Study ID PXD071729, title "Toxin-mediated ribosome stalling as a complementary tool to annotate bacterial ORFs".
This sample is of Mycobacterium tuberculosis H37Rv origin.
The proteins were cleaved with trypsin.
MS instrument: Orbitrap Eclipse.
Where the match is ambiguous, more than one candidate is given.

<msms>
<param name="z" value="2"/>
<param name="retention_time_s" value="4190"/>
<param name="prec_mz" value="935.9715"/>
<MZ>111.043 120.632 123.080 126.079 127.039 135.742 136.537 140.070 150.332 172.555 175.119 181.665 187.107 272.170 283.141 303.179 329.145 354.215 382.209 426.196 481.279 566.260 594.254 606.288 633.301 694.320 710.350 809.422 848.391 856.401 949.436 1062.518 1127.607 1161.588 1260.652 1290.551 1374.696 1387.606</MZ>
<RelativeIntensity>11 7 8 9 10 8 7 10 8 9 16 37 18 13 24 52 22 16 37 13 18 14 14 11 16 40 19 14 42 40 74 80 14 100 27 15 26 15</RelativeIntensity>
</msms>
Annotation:
y11	1161.588
y10	1062.518
y9	949.436
y2	303.179
y8	848.391
internal-VNPA	382.209
y12	1260.652
y13	1374.696
internal-NPA	283.141
b3	329.145
b7	710.350
internal-PANVV	481.279
a2	187.107
y6	633.301
y1	175.119
b6-NH3	594.254
b8	809.422
b4	426.196
Match: DVNPANVVLTSQSAGDQR [confident]
Theoretical neutral mass: 1869.9181 Da | Precursor error: +5.5 ppm | Intensity explained: 67% | Backbone bonds with an ion: 11 of 17 | Source protein: Serine/threonine-protein kinase PknI (pknI, P9WI69) | Position in protein: 137-154 | Species: Mycobacterium tuberculosis | Observed mass: 1869.928 Da | Residues the ladder does not order: D1-N3, S11-Q12, S13-D16